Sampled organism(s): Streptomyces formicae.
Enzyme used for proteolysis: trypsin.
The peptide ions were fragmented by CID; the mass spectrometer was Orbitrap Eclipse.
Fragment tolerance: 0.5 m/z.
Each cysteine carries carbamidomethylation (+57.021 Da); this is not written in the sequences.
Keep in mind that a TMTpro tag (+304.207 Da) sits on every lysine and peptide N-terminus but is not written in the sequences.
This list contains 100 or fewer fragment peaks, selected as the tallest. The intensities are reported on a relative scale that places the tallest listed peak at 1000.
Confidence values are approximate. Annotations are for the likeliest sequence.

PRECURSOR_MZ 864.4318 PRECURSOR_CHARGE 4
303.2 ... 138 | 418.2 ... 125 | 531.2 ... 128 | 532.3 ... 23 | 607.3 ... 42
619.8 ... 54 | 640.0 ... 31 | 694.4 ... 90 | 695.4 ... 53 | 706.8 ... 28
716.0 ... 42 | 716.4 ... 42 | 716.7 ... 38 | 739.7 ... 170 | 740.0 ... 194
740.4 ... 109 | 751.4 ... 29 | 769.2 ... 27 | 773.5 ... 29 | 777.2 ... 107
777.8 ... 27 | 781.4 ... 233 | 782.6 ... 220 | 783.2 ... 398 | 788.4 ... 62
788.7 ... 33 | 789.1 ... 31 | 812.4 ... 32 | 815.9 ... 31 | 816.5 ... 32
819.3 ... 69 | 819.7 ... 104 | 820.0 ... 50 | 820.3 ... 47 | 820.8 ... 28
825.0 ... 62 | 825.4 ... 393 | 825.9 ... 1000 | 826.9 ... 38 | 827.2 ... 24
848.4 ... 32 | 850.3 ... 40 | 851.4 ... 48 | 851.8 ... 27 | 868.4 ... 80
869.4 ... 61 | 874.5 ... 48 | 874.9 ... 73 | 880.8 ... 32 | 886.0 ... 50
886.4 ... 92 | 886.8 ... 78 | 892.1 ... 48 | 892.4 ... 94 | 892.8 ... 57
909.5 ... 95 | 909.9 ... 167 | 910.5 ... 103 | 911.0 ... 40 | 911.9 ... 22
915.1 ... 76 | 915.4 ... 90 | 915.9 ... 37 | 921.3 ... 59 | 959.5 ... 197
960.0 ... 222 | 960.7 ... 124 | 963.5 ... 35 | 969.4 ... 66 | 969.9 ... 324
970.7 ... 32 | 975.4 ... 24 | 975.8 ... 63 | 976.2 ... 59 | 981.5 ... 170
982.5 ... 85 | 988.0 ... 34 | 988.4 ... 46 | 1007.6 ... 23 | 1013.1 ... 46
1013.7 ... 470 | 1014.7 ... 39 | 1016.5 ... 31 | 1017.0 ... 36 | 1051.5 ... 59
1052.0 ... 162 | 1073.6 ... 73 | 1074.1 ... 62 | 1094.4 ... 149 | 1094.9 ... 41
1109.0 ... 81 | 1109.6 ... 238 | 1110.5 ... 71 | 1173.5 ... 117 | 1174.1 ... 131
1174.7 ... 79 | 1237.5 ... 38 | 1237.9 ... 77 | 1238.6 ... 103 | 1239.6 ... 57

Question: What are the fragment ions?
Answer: 303.2 y2+ +QR, 418.2 y3+ +D, 531.2 y4+ +L, 694.4 y5+ +Y, 781.4 y6+ +S, 868.4 y7+ +S, 981.5 y8+ +I, 1109.6 y9+ +Q, 1238.6 y10+ +E, 909.9 b15++, 959.5 b16++ +V, 988.0 b17++ +G, 1073.6 b19++ +GN, 1173.5 b21++ +AE, 783.2 b21+++, 825.9 b22+++ +Q, 892.4 b24+++ +IS, 1094.4 b29+++, 851.4 y7-NH3+, 963.5 y8-H2O+, 739.7 y21+++ or b20+++, 1109.0 y21++ or b20++, 532.3 y4+ isotope, 695.4 y5+ isotope, 982.5 y8+ isotope, 1110.5 y9+ isotope, 1239.6 y10+ isotope

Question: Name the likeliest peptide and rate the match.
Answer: LPHDGSIVDEHGSVAVGGNAEQISSYLDQR
How sure: high, 99%

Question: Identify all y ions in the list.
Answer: y2, y3, y4, y5, y6, y7, y8, y9 and y10.

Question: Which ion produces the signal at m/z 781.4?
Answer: The ion observed at m/z 781.4 is y6+. It represents the last 6 residues (SYLDQR), charge 1+.

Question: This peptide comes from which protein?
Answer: Proteasome subunit alpha (prcA, A0A291Q4N4), residues 140 to 169.